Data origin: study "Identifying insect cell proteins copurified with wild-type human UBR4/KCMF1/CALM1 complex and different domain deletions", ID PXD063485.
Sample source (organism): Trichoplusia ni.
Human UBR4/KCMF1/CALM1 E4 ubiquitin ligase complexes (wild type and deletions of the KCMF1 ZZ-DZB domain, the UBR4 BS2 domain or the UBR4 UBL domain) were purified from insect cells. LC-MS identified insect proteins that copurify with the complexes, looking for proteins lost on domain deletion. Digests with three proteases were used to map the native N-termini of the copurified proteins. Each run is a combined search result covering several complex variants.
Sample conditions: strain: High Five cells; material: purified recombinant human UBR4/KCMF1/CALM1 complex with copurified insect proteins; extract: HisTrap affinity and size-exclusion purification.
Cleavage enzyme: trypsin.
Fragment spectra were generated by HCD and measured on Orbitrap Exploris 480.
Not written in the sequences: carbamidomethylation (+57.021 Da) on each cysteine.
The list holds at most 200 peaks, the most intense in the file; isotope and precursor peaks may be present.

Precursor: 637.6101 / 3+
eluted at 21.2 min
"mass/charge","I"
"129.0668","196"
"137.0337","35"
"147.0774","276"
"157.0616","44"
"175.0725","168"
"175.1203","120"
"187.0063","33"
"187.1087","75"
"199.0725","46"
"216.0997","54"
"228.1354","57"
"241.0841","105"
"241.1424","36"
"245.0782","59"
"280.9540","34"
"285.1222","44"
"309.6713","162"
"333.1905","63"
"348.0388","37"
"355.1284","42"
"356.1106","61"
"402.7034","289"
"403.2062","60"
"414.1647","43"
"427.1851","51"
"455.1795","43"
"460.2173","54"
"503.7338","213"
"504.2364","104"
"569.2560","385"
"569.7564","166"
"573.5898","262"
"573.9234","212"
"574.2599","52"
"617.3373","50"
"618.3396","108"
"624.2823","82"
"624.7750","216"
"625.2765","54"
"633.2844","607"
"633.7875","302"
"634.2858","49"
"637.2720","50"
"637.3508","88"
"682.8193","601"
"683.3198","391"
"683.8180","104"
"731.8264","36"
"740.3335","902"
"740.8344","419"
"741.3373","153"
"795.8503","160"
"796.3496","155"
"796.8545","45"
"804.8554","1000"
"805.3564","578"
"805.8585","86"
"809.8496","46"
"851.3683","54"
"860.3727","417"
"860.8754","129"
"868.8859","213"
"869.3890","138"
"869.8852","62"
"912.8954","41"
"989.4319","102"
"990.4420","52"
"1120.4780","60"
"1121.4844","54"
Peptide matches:
#1 SSQEDVQMSDADRESAR, probability 0.99
PTMs: none; Formula: C72H119N25O34S; Calculated monoisotopic mass: 1909.8072 Da; Mass error: +0.7 ppm; Matched intensity: 85%; Backbone bonds with an ion: 12 of 16; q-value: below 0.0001; Residues whose order the peaks leave open: A11-D12, R13-E14, S15-A16
Peak labels: 147.0774 a2, 157.0616 b2-H2O, 175.0725 b2, 175.1203 y1, 216.0997 int SQ, 228.1354 int VQ, 245.0782 int ED, 285.1222 b3-H2O, 309.6713 y5++, 333.1905 y3, 402.7034 y7++, 403.2062 y7++ isotope, 414.1647 b4-H2O, 460.2173 y8++, 503.7338 y9++, 504.2364 y9++ isotope, 569.2560 y10++, 569.7564 y10++ isotope, 618.3396 y5, 624.2823 y11-H2O++, 624.7750 y11-NH3++, 625.2765 y11-NH3++ isotope, 633.2844 y11++, 633.7875 y11++ isotope, 634.2858 y11++ 2nd isotope, 682.8193 y12++, 683.3198 y12++ isotope, 683.8180 y12++ 2nd isotope, 731.8264 y13-NH3++, 740.3335 y13++, 740.8344 y13++ isotope, 741.3373 y13++ 2nd isotope, 795.8503 y14-H2O++, 796.3496 y14-H2O++ isotope, 796.8545 y14-H2O++ 2nd isotope, 804.8554 y14++, 805.3564 y14++ isotope, 805.8585 y14++ 2nd isotope, 860.3727 y15-NH3++, 860.8754 y15-NH3++ isotope, 868.8859 y15++, 869.3890 y15++ isotope, 869.8852 y15++ 2nd isotope, 989.4319 y9-NH3, 990.4420 y9-NH3 isotope, 1120.4780 y10-NH3, 1121.4844 y10-NH3 isotope